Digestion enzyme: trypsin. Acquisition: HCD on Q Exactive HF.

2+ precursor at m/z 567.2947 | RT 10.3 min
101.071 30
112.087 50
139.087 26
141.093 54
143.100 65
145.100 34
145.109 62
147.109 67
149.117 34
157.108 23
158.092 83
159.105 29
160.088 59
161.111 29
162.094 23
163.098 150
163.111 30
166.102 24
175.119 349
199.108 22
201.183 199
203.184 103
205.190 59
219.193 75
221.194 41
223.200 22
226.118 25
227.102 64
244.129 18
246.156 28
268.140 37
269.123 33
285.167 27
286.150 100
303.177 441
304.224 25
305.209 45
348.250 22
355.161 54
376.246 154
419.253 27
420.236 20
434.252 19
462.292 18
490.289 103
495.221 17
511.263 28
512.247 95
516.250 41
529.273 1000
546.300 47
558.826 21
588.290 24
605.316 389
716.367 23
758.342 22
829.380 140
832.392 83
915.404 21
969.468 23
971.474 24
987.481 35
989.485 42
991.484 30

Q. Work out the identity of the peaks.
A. 175.119 is y1, 303.177 is y2, 529.273 is y4, 758.342 is y6, 376.246 is b1, 490.289 is b2, 605.316 is b3, 157.108 is y1-H2O, 158.092 is y1-NH3, 285.167 is y2-H2O, 286.150 is y2-NH3, 511.263 is y4-H2O, 512.247 is y4-NH3, 588.290 is b3-NH3, 199.108 is PE-CO internal, 227.102 is PE internal, 355.161 is PEQ internal, 101.071 is Q immonium, 112.087 is R-NH3 immonium

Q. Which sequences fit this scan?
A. [iTRAQ8plex]-ANDPEQR
Confidence: very likely

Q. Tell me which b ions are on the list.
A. b1, b2 and b3.

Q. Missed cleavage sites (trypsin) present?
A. No missed sites.

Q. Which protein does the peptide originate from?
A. Putative restriction endonuclease domain-containing protein (MAE_24330, B0JHA3), residues 16 to 22.

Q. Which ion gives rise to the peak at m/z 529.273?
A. What appears at m/z 529.273 is y4, namely the last 4 residues (PEQR), charge 1+.